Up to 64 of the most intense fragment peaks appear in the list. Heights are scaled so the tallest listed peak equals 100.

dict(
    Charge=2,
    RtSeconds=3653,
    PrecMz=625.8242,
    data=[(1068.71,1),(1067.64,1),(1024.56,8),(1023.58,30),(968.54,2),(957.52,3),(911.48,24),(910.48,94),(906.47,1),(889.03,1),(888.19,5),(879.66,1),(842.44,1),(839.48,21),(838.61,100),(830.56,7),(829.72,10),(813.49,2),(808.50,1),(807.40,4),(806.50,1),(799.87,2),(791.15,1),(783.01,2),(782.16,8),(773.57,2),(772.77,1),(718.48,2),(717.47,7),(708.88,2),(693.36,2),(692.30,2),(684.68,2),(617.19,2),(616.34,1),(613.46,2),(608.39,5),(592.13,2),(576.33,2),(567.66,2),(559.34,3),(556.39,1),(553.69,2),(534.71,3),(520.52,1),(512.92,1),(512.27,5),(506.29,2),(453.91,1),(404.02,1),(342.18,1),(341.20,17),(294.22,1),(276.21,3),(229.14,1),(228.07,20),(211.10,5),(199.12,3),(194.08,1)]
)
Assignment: VQIPEQFDFK
Estimated probability: 0.99
Elemental formula: C59H87N13O17 | Calculated monoisotopic mass: 1249.6343 Da | Backbone bonds with an ion: 4 of 9 | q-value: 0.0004 | Order taken from the database: P4-D8, F9-K10
Identified fragments:
y7	910.48
y8	1023.58
y7 isotope	911.48
b2	228.07
b3	341.20
y8 isotope	1024.56
b2-NH3	211.10
y8²⁺	512.27
y2-H2O	276.21
b8	957.52
y9²⁺	576.33

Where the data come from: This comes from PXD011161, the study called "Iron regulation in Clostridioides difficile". This sample is of Clostridioides difficile 050-P50-2011 origin. Cells lysed by sonication in urea/thiourea/CHAPS buffer, acetone precipitation, SDS-PAGE with lanes cut into 10 slices, in-gel trypsin digestion; nanoLC (self-packed C18, 80 min acetic acid/acetonitrile gradient) on an Orbitrap Elite. Conditions of this sample: material: cells (cytoplasmic proteome); genotype: wild type; treatment: high iron; dose: 15 µM iron; time: exponential growth phase; medium: Clostridium difficile minimal medium (CDMM). Protease: trypsin. Instrument: LTQ Orbitrap Elite (fragmentation by CID). Fragment tolerance: 0.5 m/z.